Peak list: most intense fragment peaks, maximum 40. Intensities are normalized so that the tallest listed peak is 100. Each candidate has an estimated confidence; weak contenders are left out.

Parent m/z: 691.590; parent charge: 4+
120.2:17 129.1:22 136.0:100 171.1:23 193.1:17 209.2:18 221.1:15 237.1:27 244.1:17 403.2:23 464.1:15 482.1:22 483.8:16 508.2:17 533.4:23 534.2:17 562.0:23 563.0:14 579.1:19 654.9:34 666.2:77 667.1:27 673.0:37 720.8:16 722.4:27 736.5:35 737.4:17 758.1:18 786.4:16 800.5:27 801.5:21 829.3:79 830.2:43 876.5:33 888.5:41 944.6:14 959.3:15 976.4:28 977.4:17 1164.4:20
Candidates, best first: {"HVNIDHLHVGWYQSTFYGTFVSR": "99%"}
Modifications: none
Formula: C129H179N35O34
Intensity explained: 57%
Backbone bonds with an ion: 12 of 22
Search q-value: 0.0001
Source protein: Eukaryotic translation initiation factor 3 subunit H (eif3h, Q5PPY6)
Location: 91-113
Organism: Xenopus laevis
Neutral mass: 2762.331 Da
Peak assignments: 136.0 immonium Y, 237.1 b2, 244.1 y2-18, 464.1 b4, 483.8 b8^2, 508.2 y4, 533.4 b9^2, 579.1 b5, 654.9 b11^2, 666.2 y6, 667.1 y6 isotope, 736.5 b12^2, 800.5 b13^2, 829.3 y7, 830.2 y7 isotope, 976.4 y8, 977.4 y8 isotope, 1164.4 y10

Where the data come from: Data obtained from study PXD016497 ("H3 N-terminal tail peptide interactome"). Taxon: Xenopus laevis. The sample: material: egg extract; extract: biotinylated H3.3 N-terminal tail peptide pull-down, streptavidin beads. The protein sample was treated with trypsin for digestion. Measured on Orbitrap Fusion (HCD). Fragments were measured at unit resolution, so match them within 0.5 m/z.